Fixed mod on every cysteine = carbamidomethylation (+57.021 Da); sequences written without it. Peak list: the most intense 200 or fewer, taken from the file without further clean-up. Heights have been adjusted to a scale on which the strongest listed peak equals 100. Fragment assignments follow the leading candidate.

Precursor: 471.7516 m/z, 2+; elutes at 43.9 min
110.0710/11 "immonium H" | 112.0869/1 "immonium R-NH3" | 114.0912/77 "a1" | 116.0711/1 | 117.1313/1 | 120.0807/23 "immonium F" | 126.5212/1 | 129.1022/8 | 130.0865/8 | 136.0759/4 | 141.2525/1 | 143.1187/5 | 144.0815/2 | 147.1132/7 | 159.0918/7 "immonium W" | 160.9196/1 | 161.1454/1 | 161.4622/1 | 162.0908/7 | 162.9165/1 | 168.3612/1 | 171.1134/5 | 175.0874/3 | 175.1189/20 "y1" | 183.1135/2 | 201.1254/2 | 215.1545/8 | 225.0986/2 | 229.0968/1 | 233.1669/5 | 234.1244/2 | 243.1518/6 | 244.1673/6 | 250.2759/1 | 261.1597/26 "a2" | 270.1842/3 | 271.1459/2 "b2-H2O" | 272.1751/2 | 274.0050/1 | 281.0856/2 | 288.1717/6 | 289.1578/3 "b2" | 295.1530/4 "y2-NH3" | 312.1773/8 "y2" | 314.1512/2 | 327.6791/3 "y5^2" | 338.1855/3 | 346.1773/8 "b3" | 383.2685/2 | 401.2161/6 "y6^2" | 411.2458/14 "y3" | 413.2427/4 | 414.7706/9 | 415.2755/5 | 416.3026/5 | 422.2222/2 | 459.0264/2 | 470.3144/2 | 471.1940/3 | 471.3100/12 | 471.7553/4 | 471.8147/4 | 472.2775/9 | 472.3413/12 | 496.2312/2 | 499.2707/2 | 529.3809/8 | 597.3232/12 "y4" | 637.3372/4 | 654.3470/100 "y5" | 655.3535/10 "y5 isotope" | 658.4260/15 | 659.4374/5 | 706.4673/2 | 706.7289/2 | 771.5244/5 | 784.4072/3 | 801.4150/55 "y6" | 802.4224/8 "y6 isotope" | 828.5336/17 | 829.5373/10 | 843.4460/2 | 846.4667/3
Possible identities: {"[+42.0106]-VFGWVHR": 0.99}
PTMs: acetylation on the N-terminus
Monoisotopic mass: 941.4872 Da
Matched intensity: 60%
Bond coverage: 6 of 6
Organism: Homo sapiens
Neutral mass: 941.489 Da

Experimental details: The sample was sourced from Homo sapiens. Protease used: trypsin. Tandem mass spectra were obtained by HCD.